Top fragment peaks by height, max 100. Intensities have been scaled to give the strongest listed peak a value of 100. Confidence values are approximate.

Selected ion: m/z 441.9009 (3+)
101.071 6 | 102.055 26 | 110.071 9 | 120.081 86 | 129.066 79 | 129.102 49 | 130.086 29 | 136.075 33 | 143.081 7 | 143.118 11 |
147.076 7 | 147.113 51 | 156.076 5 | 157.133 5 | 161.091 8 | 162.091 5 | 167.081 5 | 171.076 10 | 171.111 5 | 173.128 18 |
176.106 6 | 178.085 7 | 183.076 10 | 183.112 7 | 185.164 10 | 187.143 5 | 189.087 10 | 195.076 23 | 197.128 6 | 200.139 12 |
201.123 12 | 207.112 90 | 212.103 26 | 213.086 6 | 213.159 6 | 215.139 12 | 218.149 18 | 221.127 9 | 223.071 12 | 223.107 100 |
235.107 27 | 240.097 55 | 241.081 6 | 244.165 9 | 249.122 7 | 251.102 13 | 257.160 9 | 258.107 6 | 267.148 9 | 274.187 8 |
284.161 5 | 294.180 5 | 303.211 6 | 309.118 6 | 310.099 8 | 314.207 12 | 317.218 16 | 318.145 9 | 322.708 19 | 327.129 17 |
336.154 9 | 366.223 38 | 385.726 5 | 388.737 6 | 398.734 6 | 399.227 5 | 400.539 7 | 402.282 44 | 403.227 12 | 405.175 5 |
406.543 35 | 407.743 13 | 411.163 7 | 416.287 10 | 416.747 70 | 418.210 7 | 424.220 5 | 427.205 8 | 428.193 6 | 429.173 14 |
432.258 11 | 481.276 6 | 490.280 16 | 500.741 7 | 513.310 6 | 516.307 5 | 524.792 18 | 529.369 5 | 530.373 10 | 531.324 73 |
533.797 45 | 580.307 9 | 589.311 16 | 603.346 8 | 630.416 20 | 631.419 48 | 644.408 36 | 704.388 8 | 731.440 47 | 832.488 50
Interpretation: EQSFTSLEVRK
Confidence in the match: 99%
Modified residues: none
Molecular formula: C57H94N16O20
Monoisotopic mass: 1322.6830 Da
Precursor error: -1.6 ppm
Explained intensity: 57%
Bond coverage: 9 of 10
Precursor neutral mass: 1322.681 Da
Marked peaks:
* 101.071 = Imm-Q
* 102.055 = a1
* 120.081 = Imm-F
* 129.102 = y1-H2O
* 130.086 = y1-NH3
* 147.113 = y1
* 161.091 = internal TS-CO
* 171.076 = internal TS-H2O
* 173.128 = internal SL-CO
* 183.112 = internal SL-H2O
* 189.087 = internal TS
* 201.123 = internal SL
* 207.112 = internal SF-CO
* 221.127 = internal FT-CO
* 235.107 = internal SF
* 240.097 = b2-H2O
* 241.081 = b2-NH3
* 249.122 = internal FT
* 257.160 = y4-H2O++
* 258.107 = b2
* 303.211 = y2
* 318.145 = internal SFT-H2O
* 322.708 = y5++
* 327.129 = b3-H2O
* 336.154 = internal SFT
* 366.223 = y6++
* 402.282 = y3
* 407.743 = y7-H2O++
* 416.747 = y7++
* 481.276 = y8-H2O++
* 490.280 = y8++
* 513.310 = y4-H2O
* 524.792 = y9-H2O++
* 531.324 = y4
* 533.797 = y9++
* 589.311 = y10-NH3++
* 644.408 = y5
* 731.440 = y6
* 832.488 = y7
Probably mixed in: SYTLVVAK, charge 2, m/z 440.76; its peaks: y2 218.149, b2 251.102, y3 317.218, y4 416.287, y5 529.369, y6 630.416

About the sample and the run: The sample material stems from Homo sapiens. Sample conditions: material: colorectal tissue, microdissected cells (FFPE); clinical group: adenoma. These are HCD spectra.